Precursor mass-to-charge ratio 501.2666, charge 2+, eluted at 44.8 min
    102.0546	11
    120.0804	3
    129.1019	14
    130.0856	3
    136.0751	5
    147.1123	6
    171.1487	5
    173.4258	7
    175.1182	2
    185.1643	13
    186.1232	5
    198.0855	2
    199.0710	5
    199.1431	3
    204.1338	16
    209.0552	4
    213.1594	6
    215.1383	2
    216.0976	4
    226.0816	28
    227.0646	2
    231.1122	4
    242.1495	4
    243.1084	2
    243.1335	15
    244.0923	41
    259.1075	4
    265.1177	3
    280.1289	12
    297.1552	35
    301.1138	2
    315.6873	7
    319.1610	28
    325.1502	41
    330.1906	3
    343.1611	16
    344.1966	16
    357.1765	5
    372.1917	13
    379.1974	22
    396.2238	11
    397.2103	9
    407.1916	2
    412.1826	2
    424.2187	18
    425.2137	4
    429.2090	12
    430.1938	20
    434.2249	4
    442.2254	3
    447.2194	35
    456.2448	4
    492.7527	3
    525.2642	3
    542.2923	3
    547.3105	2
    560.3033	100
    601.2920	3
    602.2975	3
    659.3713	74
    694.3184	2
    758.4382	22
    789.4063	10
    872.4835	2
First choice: ENVVIQDGK
Estimated confidence: 0.99
Lower-ranked matches: none found
Modified residues: none
Elemental formula: C42H72N12O16
Calculated monoisotopic mass: 1000.5189 Da
Precursor error: -0.3 ppm
Intensity explained: 71%
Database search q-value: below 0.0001
Taxon: Enterocloster citroniae
Stretches of unproven order: none
Fragment ions: y5+ at 560.3033, y6+ at 659.3713, b3-H2O+ at 325.1502, b2+ at 244.0923, y4+ at 447.2194, b2-H2O+ at 226.0816, y3+ at 319.1610, y7+ at 758.4382, y4-NH3+ at 430.1938, b4-H2O+ at 424.2187, y2+ at 204.1338, b3+ at 343.1611, y1-H2O+ at 129.1019, int. VI-CO at 185.1643, y4-H2O+ at 429.2090, a1+ at 102.0546, int. VI at 213.1594, y1+ at 147.1123, int. IQD at 357.1765, y2-H2O+ at 186.1232, int. VV-CO at 171.1487, int. VIQD at 456.2448, int. IQ at 242.1495, a2+ at 216.0976, y6++ at 330.1906, y5-H2O+ at 542.2923, y1-NH3+ at 130.0856, b4+ at 442.2254, int. VV at 199.1431, p-NH3++ at 492.7527, b2-NH3+ at 227.0646, y8+ at 872.4835, int. QDG at 301.1138

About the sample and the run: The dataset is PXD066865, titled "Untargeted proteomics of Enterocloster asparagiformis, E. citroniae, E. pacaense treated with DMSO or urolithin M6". Conditions of this sample: material: cell lysate; treatment: vehicle (DMSO); time: 4 h. Cleavage enzyme: trypsin. Instrument: Orbitrap Fusion.